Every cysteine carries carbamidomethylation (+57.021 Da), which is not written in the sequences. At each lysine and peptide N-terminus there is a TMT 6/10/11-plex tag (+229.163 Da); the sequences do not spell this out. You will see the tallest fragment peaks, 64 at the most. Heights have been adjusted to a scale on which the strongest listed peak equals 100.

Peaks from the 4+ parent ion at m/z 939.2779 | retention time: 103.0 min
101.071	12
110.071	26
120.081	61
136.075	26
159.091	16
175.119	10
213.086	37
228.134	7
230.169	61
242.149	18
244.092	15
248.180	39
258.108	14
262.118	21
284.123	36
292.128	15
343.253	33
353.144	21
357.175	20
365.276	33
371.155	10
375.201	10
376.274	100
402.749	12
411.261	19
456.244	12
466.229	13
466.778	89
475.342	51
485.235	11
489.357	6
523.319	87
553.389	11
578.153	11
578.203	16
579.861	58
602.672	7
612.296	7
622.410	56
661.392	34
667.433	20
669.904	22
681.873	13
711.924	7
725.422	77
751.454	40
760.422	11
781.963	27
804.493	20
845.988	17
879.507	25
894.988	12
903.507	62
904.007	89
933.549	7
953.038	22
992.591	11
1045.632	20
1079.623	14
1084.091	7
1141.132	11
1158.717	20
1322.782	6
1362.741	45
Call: LPINHQIIYQLQDVFNLLPDASLQEFVK
Certainty: very strong, 99%
Mods: only the fixed ones
Molecular formula: C170[13C]8H279N39[15N]2O47
Calculated monoisotopic mass: 3753.0911 Da
Stretches of unproven order: P2-I3, F15-L18, P19-A21
Labelled peaks: 101.071 -> Q immonium, 110.071 -> H immonium, 120.081 -> F immonium, 136.075 -> Y immonium, 213.086 -> internal PD, 228.134 -> internal IN, 230.169 -> tag ion, 242.149 -> internal QI, 244.092 -> internal QD, 258.108 -> internal QE, 262.118 -> internal FN, 284.123 -> internal PDA, 292.128 -> internal YQ, 343.253 -> b_1, 357.175 -> internal LQD, 371.155 -> internal PDAS, 375.201 -> internal FNL, 376.274 -> y_1, 402.749 -> b_5++, 456.244 -> internal LQDV, 466.778 -> b_6++, 475.342 -> y_2, 485.235 -> internal QLQD, 523.319 -> b_7++, 553.389 -> b_3, 579.861 -> b_8++, 612.296 -> internal PDASLQ, 622.410 -> y_3, 661.392 -> b_9++, 667.433 -> b_4, 681.873 -> y_10++, 725.422 -> b_10++, 751.454 -> y_4, 781.963 -> b_11++, 804.493 -> b_5, 845.988 -> b_12++, 879.507 -> y_5, 894.988 -> b_13-NH3++, 903.507 -> b_13++, 904.007 -> b_13++ M+1, 953.038 -> b_14++, 992.591 -> y_6, 1045.632 -> b_7, 1079.623 -> y_7, 1158.717 -> b_8, 1362.741 -> y_10

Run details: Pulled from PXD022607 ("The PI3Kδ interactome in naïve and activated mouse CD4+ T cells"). Sampled organism(s): Mus musculus. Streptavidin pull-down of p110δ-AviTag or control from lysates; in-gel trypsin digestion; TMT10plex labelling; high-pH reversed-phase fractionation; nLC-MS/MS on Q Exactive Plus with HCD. The sample: material: CD4+ T cell blasts; extract: streptavidin affinity purification; mixed: p110δ-AviTag vs control pull-down, unstimulated vs TCR-stimulated. Digestion enzyme: trypsin. These are HCD spectra acquired on Q Exactive Plus.